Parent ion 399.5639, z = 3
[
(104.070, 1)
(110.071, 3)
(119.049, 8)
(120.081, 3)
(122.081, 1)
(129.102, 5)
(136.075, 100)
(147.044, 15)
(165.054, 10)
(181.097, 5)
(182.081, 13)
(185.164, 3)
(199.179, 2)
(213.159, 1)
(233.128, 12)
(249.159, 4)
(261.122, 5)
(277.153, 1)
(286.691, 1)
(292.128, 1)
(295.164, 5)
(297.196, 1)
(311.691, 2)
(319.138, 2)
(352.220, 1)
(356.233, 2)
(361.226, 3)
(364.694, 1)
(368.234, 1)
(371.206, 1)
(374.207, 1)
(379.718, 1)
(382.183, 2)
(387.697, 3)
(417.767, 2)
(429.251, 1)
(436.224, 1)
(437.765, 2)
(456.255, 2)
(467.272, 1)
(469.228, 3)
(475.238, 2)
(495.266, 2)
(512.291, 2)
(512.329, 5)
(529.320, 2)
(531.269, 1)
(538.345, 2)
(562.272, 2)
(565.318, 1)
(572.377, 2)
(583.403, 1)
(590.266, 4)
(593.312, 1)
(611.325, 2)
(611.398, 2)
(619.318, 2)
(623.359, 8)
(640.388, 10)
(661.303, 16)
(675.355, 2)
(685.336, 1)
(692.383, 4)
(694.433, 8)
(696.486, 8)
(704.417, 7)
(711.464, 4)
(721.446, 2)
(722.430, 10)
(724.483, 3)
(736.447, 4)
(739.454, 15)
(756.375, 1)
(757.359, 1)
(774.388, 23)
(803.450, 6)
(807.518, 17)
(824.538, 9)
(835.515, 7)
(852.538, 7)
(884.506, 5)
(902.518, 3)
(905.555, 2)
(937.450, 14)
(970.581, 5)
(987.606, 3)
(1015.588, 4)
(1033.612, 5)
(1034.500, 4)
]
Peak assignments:
182.081 → y1
295.164 → y2
905.555 → y7
1033.612 → y8
292.128 → b2
562.272 → b4
675.355 → b5
803.450 → b6
902.518 → b7
277.153 → y2-H2O
884.506 → b7-H2O
512.291 → int. QNRL
512.329 → int. NRLK
136.075 → imm(Y)
Sequence: YQNRLKVLY
Conf.: 99%
Theoretical neutral mass: 1195.6713 Da | Precursor mass error: -1.2 ppm | Share of listed intensity explained: 31% | Bonds covered: 7 of 8 | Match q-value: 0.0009 | From protein: Cell division cycle protein 20 homolog (CDC20, Q12834) | Position in protein: 144-152 | Measured neutral mass: 1195.670 Da
Probable co-eluting peptide: YPYLADRHY [z=3] - b2 261.122, y2 319.138, y3 475.238, y4 590.266, y5 661.303, y6 774.388, y7 937.450, y8 1034.500

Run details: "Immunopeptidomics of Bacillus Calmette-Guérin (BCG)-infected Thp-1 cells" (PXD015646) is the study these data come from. Conditions of this sample: organism: Homo sapiens infected with Mycobacterium bovis BCG; strain: THP-1; material: macrophage-like cells (PMA-differentiated); treatment: infection with BCG-GFP; extract: HLA class I-bound peptides (W6/32 immunoprecipitation); fraction: pooled even HPLC fractions. The analysis was done without digesting the sample with a protease. Source instrument: Orbitrap Fusion Lumos.